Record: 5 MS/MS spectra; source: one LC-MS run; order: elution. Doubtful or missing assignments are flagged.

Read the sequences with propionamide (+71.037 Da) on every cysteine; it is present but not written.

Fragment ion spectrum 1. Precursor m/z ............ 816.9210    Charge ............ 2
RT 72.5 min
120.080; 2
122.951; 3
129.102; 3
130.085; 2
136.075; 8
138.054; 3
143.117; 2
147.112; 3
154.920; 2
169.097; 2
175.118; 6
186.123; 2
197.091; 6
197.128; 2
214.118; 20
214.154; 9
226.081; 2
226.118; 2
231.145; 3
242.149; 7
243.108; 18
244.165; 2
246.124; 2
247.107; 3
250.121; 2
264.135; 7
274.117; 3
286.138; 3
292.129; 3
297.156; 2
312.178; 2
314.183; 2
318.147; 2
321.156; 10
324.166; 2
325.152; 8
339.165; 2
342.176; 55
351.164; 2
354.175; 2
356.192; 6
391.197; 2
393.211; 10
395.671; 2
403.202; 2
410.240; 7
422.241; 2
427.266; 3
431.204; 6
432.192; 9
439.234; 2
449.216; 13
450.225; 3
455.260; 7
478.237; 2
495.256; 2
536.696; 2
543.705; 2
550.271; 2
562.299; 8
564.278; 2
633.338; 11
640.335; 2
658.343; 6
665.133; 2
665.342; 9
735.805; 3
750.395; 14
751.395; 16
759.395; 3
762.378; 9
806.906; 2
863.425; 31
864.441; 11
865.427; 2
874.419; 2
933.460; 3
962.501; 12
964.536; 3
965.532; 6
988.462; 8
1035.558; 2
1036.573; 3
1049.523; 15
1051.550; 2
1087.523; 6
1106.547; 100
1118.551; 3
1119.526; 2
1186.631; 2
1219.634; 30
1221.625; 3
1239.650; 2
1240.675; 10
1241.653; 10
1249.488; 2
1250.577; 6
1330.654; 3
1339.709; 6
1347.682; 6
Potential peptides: unassigned

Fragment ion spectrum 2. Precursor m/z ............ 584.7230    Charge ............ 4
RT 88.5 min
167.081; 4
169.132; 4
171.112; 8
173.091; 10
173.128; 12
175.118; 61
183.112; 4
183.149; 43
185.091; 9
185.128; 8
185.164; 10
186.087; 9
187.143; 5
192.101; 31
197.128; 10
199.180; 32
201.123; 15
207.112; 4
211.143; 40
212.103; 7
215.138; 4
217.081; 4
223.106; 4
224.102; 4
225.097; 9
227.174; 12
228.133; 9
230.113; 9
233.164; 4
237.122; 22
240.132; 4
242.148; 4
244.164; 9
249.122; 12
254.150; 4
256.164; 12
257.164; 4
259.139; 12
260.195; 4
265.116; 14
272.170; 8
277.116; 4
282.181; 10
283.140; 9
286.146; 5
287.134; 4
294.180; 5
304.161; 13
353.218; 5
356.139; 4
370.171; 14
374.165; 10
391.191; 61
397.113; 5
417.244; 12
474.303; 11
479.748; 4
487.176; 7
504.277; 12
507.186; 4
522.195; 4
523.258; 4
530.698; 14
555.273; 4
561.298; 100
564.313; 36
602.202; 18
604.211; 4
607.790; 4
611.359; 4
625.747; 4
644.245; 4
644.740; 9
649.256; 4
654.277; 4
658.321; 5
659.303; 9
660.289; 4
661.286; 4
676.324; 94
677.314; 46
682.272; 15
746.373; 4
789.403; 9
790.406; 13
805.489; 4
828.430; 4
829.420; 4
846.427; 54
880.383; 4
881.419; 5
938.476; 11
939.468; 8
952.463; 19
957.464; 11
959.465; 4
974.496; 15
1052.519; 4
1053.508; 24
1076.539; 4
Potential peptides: unassigned

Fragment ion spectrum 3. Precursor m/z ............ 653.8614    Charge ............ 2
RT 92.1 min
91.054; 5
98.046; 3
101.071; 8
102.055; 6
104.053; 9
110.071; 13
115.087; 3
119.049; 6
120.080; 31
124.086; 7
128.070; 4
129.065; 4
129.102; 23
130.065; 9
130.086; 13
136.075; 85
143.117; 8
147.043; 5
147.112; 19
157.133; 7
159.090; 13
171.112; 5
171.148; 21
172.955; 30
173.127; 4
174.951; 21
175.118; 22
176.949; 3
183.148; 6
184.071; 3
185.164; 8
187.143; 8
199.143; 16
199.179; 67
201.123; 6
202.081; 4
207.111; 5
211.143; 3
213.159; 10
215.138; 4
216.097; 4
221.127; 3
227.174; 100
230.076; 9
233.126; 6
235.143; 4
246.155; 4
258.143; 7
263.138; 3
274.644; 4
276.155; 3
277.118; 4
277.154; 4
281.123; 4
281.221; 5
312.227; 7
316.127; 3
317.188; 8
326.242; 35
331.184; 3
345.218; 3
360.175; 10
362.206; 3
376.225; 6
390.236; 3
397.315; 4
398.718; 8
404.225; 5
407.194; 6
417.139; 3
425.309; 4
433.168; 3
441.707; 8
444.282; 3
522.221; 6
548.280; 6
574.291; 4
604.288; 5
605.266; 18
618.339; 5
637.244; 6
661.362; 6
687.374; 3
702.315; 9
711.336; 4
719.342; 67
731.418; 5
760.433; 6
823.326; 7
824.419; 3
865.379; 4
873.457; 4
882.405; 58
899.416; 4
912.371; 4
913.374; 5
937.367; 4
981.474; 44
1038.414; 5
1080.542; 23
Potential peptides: unknown
A peptide near this m/z would explain some peaks: YPIEHGIITNWDDMEK (3+), giving y1 147.112, y2 276.155, y3 407.194, y4 522.221, y6 823.326, y7 937.367, y8 1038.414

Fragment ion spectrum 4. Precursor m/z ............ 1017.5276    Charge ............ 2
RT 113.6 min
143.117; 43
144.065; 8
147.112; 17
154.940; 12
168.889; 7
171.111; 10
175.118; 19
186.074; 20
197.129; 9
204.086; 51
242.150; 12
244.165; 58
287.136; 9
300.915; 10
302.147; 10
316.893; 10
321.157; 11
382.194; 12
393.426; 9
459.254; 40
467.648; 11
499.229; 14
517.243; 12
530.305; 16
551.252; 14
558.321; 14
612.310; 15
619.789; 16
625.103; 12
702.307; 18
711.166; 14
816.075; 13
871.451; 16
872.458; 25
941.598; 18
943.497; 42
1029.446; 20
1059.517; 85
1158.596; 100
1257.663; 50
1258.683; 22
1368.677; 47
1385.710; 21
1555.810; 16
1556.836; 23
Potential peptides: none found

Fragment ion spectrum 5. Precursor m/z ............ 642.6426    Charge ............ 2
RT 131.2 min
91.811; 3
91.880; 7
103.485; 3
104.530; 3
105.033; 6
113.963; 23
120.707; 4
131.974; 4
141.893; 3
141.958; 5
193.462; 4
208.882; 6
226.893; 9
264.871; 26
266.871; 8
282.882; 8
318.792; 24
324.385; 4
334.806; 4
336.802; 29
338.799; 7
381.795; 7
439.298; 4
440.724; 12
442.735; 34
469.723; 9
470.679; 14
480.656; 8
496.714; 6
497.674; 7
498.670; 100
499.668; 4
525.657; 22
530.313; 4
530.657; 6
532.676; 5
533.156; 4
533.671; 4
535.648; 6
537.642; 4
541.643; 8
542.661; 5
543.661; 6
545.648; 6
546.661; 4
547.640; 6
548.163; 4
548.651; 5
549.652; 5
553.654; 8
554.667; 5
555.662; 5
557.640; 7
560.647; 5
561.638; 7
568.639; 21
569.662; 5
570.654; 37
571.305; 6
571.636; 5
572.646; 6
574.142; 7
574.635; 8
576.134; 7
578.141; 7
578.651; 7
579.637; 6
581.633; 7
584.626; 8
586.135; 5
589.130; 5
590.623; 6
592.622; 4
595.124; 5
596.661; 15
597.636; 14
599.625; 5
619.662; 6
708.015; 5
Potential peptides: no reliable match

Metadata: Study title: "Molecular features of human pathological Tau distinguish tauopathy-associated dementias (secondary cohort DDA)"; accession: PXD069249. Taxonomy: Homo sapiens. Brain homogenised, sarkosyl-insoluble fraction isolated, FASP digestion with trypsin, C18 desalting; nanoLC (120 min gradient, C18) on Q Exactive, label-free DDA with HCD. The sample: material: brain tissue, Brodmann area 39; extract: sarkosyl-insoluble fraction; clinical group: corticobasal degeneration. The protease here was trypsin. Spectra from Q Exactive HF, fragmentation method HCD.